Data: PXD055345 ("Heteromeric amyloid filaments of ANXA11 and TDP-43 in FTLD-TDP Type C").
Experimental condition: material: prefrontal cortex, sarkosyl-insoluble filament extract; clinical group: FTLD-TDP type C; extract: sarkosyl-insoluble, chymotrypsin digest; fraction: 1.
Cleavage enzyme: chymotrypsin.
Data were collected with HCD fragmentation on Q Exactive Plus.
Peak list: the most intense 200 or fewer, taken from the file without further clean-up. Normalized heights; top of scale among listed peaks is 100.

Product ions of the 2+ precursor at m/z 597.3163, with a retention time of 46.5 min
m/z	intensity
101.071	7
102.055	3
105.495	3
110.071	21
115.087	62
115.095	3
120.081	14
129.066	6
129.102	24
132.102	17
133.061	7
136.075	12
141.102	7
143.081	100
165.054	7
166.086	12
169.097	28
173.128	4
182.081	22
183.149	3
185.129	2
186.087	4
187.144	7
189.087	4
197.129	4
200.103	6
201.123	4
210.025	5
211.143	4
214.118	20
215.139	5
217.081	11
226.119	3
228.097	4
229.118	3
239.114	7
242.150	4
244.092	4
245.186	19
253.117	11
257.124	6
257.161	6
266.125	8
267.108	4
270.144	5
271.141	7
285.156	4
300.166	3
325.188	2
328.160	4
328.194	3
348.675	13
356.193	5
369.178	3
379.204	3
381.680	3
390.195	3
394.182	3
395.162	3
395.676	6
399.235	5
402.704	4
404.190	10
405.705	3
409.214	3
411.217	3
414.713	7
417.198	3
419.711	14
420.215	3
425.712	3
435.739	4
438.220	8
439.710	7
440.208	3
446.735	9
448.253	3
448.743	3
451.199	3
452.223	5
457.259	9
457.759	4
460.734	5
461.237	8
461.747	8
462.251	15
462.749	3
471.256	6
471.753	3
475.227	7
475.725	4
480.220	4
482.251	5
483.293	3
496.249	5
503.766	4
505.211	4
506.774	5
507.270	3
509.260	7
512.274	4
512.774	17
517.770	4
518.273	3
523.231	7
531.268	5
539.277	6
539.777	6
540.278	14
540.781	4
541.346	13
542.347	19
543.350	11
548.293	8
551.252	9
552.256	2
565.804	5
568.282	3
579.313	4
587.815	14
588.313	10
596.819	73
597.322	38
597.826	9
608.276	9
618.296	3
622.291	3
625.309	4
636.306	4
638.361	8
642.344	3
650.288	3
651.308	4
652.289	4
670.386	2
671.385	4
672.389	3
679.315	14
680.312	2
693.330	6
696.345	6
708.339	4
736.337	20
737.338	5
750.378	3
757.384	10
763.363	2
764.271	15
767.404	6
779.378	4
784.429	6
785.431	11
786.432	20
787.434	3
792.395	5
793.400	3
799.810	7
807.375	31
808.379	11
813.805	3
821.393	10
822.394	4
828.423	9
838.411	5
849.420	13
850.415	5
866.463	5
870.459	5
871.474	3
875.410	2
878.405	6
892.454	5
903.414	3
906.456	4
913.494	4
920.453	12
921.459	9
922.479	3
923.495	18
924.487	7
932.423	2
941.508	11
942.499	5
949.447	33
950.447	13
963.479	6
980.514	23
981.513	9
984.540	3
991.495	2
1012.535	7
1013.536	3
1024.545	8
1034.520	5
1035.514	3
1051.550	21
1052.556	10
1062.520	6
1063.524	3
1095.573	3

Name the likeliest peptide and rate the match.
{"AAAGGVEHQQLL": 0.99}

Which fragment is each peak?
132.102: y1
245.186: y2
638.361: y5
767.404: y6
923.495: y8
462.251: y8++
980.514: y9
1051.550: y10
143.081: b2
214.118: b3
271.141: b4
328.160: b5
693.330: b8
821.393: b9
949.447: b10
475.227: b10++
483.293: y4-H2O
750.378: y6-NH3
963.479: y9-NH3
482.251: y9-NH3++
1034.520: y10-NH3
517.770: y10-NH3++
409.214: b6-H2O
932.423: b10-NH3
115.087: a2
300.166: a5
186.087: AGG internal
200.103: AAG internal
257.124: AAGG internal
285.156: AGGV internal
394.182: HQQ internal
507.270: HQQL internal
101.071: Imm-Q
102.055: Imm-E
110.071: Imm-H
462.749: y8++ M+1
475.725: b10++ M+1
518.273: y10-NH3++ M+1
822.394: b9 M+1
950.447: b10 M+1
981.513: y9 M+1
1035.514: y10-NH3 M+1
1052.556: y10 M+1

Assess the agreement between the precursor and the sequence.
The error is -1.7 ppm relative to the theoretical m/z of 597.3173.

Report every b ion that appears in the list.
b2, b3, b4, b5, b8, b9 and b10.

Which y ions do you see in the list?
y1, y2, y5, y6, y8, y9 and y10.